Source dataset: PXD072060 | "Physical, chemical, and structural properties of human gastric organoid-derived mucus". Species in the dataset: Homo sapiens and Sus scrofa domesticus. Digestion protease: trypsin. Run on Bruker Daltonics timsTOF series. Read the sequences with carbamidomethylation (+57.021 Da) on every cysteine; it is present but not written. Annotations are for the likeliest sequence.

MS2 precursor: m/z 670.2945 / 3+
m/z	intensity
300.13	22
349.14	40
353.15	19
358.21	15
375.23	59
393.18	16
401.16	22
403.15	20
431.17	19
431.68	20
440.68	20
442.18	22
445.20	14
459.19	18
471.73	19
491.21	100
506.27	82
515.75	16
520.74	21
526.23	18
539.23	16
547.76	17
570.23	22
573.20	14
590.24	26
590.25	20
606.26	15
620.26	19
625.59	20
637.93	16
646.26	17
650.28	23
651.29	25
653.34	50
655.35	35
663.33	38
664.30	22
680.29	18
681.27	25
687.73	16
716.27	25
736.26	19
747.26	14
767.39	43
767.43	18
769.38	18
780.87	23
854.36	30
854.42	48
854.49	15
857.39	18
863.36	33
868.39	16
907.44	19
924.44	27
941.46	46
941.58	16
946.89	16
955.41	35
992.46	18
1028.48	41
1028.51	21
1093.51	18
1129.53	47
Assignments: 358.21 (y3-NH3), 375.23 (y3), 393.18 (internal GSFT), 431.17 (b4), 506.27 (y4), 646.26 (b7), 653.34 (y5), 664.30 (precursor-H2O+++), 716.27 (b8-NH3), 767.39 (y6), 780.87 (y15-H2O++), 854.42 (y7), 924.44 (y8-NH3), 941.46 (y8), 946.89 (y18-NH3++), 955.41 (y18++), 1028.48 (y9), 1129.53 (y10)
Proposed sequence: VCNGASGSFTSSSNFMSIR
Confidence: probable
Other contenders: n/a
PTMs: only the fixed ones
Error: -8.1 ppm
Bonds covered: 11 of 18
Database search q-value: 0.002
Residues the ladder does not order: C2-G4, A5-G7, S8-F9, S17-R19